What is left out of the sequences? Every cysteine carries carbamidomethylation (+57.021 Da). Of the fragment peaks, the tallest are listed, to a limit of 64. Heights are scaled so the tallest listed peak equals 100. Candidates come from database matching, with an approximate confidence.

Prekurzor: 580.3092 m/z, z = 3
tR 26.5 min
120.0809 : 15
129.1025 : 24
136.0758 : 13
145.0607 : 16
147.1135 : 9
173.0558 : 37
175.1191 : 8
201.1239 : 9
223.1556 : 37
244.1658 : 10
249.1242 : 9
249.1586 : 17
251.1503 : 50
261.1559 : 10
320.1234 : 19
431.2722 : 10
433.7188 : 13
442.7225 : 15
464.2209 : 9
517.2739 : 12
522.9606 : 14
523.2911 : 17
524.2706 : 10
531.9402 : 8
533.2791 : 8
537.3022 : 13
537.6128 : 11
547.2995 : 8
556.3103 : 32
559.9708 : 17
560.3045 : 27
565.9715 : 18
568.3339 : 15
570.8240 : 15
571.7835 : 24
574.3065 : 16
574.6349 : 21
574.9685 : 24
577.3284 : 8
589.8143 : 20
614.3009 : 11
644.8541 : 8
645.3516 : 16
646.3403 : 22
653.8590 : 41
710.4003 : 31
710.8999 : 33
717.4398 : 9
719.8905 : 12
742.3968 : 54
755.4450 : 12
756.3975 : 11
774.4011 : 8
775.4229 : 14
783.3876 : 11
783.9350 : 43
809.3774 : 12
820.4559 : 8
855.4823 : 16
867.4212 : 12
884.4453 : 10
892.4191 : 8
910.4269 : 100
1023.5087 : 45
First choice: [Carbamyl]-EFIGRHTLSSHQRK, 99%
Chemical formula: C74H119N27O22 | Theoretical neutral mass: 1737.9023 Da | Matched intensity: 48% | Bond coverage: 10 of 13 | Protein match: Zinc finger protein 445 (ZNF445, P59923)
Ion assignments: 120.0809 F immonium | 129.1025 y1-H2O | 145.0607 a1 | 147.1135 y1 | 173.0558 b1 | 320.1234 b2 | 431.2722 y3 | 433.7188 b7-H2O(2+) | 442.7225 b7(2+) | 522.9606 y13(3+) | 523.2911 y13(3+) M+1 | 547.2995 y9(2+) | 568.3339 y4 | 574.3065 p-H2O(3+) | 574.6349 p-NH3(3+) | 574.9685 p-NH3(3+) M+1 | 644.8541 y11-H2O(2+) | 645.3516 y11-NH3(2+) | 646.3403 b5 | 653.8590 y11(2+) | 710.4003 y12(2+) | 710.8999 y12(2+) M+1 | 742.3968 y6 | 775.4229 y13-NH3(2+) | 783.3876 b6 | 783.9350 y13(2+) | 855.4823 y7 | 867.4212 b7-NH3 | 884.4453 b7

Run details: Sample origin: Homo sapiens. Sample conditions: strain: U2OS; treatment: untreated; time: 0 h; extract: His10-SUMO-2 conjugate purification (denaturing). The enzyme used for digestion was trypsin. The fragments were produced by HCD.